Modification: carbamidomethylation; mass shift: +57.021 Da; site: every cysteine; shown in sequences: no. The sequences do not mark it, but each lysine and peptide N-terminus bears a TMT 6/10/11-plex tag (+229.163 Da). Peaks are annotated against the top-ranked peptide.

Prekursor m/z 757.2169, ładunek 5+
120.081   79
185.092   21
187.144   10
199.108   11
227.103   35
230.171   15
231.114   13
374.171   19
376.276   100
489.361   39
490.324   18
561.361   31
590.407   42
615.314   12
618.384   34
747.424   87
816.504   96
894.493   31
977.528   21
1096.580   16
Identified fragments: 376.276 y_1 +K, 489.361 y_2 +I, 590.407 y_3 +T, 816.504 y_5 +PE, 490.324 b_2 +FL, 561.361 b_3 +A, 618.384 b_4 +G, 747.424 b_5 +E, 894.493 b_6 +F, 1096.580 b_8 +TT, 977.528 b_7-H2O, 199.108 internal TP, 227.103 internal PE, 374.171 internal PEF, 615.314 internal PEFIQ, 120.081 Imm-F, 230.171 tag ion
Shortlist:
1. FLAGEFTTPEFIQTLVIALQMVTADPETIK [90%]
Precursor error: -5.0 ppm | Matched intensity: 94% | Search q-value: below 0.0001 | Observed mass: 3781.048 Da | Order not shown by the fragments: F1-L2, P9-D25, P26-E27

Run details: Taxon: Danio rerio. Sample conditions: material: testis; time: 21 days exposure. For digestion, trypsin was used. MS instrument: Q Exactive.